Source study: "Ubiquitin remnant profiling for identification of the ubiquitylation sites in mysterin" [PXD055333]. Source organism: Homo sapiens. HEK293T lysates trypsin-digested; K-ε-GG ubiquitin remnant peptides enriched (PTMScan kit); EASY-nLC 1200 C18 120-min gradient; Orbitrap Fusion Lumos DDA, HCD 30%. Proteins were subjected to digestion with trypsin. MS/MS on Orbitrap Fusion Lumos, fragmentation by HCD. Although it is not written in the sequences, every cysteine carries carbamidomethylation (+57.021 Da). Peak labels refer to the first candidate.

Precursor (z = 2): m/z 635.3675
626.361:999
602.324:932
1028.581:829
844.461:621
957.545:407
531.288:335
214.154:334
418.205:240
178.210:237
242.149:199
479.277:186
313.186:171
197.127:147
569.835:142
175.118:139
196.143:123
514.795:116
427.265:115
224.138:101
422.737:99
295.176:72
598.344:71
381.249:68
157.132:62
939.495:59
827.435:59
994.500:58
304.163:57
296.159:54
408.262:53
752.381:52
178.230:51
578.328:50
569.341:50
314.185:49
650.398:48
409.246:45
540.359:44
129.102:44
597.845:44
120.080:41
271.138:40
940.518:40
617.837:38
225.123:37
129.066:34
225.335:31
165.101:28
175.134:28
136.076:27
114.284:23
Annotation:
m/z 175.118: y1 +R
m/z 304.163: y2 +E
m/z 418.205: y3 +N
m/z 531.288: y4 +L
m/z 602.324: y5 +A
m/z 844.461: y6 +K(gg)
m/z 422.737: y6^2
m/z 957.545: y7 +L
m/z 479.277: y7^2
m/z 1028.581: y8 +A
m/z 514.795: y8^2
m/z 242.149: b2 +QL
m/z 313.186: b3 +A
m/z 827.435: y6-17
m/z 940.518: y7-17
m/z 224.138: b2-18
m/z 225.123: b2-17
m/z 295.176: b3-18
m/z 296.159: b3-17
m/z 408.262: b4-18
m/z 409.246: b4-17
m/z 650.398: b5-18
m/z 214.154: a2
m/z 626.361: precursor-18^2
m/z 427.265: int(ALK(gg))
Peptide candidates: {"QLALK(gg)ALNER": 0.99}
PTMs: a diglycine remnant of ubiquitin on K5 | Chemical formula: C54H96N18O17 | Monoisotopic mass: 1268.7201 Da | Error: +0.3 ppm